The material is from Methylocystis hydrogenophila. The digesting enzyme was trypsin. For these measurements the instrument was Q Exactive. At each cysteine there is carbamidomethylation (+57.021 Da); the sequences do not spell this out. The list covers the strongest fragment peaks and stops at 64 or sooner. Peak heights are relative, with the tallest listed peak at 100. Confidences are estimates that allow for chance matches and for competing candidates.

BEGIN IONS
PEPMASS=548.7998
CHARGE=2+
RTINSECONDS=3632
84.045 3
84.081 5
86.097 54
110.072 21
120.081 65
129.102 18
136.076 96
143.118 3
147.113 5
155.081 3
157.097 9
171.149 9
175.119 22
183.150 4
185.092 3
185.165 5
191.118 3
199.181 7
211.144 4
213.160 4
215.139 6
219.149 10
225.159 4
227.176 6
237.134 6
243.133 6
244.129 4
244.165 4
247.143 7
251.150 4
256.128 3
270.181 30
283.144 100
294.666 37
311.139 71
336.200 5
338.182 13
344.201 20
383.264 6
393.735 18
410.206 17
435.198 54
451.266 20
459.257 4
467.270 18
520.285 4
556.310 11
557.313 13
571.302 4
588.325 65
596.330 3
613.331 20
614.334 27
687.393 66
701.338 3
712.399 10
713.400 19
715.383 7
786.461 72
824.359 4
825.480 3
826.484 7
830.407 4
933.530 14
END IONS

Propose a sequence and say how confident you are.
YFVVHLYR, 0.99

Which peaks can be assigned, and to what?
mz,ion
283.144,a_2
136.076,imm(Y)
786.461,y_6
311.139,b_2
687.393,y_5
588.325,y_4
120.081,imm(F)
86.097,imm(L/I)
294.666,y_4^2+
175.119,y_1
110.072,imm(H)
451.266,y_3
344.201,y_5^2+
393.735,y_6^2+
467.270,y_7^2+
410.206,b_3
933.530,y_7
338.182,y_2
219.149,internal-FV-28
247.143,internal-FV
237.134,internal-VH
336.200,internal-VVH
571.302,y_4-17
251.150,internal-HL
Apparently also in the isolation window: GVLLVGPPGTGK, charge 2, m/z 547.83; its peaks: y_1 147.113, b_2 157.097, b_3 270.181, b_4 383.264, y_5 459.257, y_6 556.310, y_7 613.331, y_8 712.399, y_9 825.480